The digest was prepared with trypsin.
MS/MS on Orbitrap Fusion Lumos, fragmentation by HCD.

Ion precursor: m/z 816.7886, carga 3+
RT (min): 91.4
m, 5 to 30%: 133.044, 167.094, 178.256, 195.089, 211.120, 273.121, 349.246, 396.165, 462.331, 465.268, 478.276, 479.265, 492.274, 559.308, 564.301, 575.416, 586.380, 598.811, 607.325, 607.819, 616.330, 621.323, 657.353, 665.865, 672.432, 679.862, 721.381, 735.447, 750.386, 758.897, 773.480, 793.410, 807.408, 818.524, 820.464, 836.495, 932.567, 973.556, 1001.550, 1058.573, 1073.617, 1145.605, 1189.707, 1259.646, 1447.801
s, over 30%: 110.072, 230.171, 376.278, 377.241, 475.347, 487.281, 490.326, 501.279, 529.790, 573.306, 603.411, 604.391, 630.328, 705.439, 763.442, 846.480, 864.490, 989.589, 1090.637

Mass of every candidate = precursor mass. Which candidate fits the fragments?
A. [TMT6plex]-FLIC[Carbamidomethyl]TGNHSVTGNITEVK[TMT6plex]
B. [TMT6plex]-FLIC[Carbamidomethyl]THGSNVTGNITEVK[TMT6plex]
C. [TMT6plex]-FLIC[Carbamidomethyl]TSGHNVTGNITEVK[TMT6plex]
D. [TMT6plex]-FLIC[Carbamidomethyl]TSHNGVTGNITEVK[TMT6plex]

The answer is B, [TMT6plex]-FLIC[Carbamidomethyl]THGSNVTGNITEVK[TMT6plex]. Count the b and y ions that match: 18 for A, 25 for B, 20 for C and 18 for D.

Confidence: 0.99
Peaks accounted for: 705.44 y4, 110.07 immonium H, 864.49 b5, 630.33 b9(2+), 763.44 b4, 490.33 b2, 376.28 y1, 603.41 b3, 230.17 cleaved tag, 475.35 y2, 529.79 b7(2+), 1090.64 y8, 989.59 y7, 377.24 b1, 573.31 b8(2+), 604.39 y3, 501.28 b6(2+), 846.48 b5-H2O, 621.32 b9-H2O(2+), 818.52 y5, 836.50 a5, 679.86 b10(2+), 1001.55 b6, 735.45 a4, 564.30 b8-H2O(2+), 932.57 y6, 195.09 internal-HG, 721.38 b11-H2O(2+), 973.56 a6, 462.33 a2, 349.25 a1, 492.27 b6-H2O(2+), 758.90 b12(2+), 586.38 y3-H2O, 1058.57 b7, 1259.65 b9, 273.12 internal-TGN, 1189.71 y9, 133.04 immonium C(cam), 575.42 a3, 396.17 internal-HGSN, 1073.62 y8-NH3, 167.09 internal-HG-CO, 1447.80 y12, 1145.61 b8, 750.39 b12-NH3(2+), 807.41 b13-NH3(2+)